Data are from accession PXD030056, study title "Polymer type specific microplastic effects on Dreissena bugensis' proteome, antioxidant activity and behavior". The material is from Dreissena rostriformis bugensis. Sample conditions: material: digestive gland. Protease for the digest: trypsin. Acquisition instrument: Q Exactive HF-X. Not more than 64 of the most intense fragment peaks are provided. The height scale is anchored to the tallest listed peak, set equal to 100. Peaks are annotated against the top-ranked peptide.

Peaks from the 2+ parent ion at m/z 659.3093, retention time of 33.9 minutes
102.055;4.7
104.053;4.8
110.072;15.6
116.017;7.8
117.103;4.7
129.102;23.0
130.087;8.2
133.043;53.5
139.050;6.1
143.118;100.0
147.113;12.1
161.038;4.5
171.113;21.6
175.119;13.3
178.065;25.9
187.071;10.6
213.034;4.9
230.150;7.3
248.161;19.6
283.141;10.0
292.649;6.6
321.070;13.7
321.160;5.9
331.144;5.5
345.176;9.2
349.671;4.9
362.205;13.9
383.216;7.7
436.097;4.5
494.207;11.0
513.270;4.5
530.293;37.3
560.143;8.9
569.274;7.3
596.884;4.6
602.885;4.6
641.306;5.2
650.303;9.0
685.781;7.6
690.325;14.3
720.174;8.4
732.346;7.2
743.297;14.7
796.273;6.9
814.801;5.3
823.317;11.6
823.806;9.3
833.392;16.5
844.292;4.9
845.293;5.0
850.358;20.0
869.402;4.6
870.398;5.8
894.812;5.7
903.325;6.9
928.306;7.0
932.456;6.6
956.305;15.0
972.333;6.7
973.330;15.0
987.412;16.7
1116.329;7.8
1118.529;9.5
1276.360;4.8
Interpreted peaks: [(833.392, "y7"), (110.072, "immonium H"), (175.119, "y1"), (1118.529, "y10"), (650.303, "precursor-H2O++"), (383.216, "y3"), (569.274, "y5"), (732.346, "y6"), (932.456, "y8"), (102.055, "immonium E")]
Proposed peptides:
* QAGEVTYADAHR [0.90]
Modifications: none; Chemical formula: C55H84N18O20; Theoretical neutral mass: 1316.6109 Da; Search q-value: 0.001; Protein: RRM domain-containing protein (DPMN_094412, A0A9D4R3I4); Protein positions: 131-142; Measured neutral mass: 1316.604 Da; Order not fixed by the main ion series: Q1-A2, G3-E4, A8-D9, A10-H11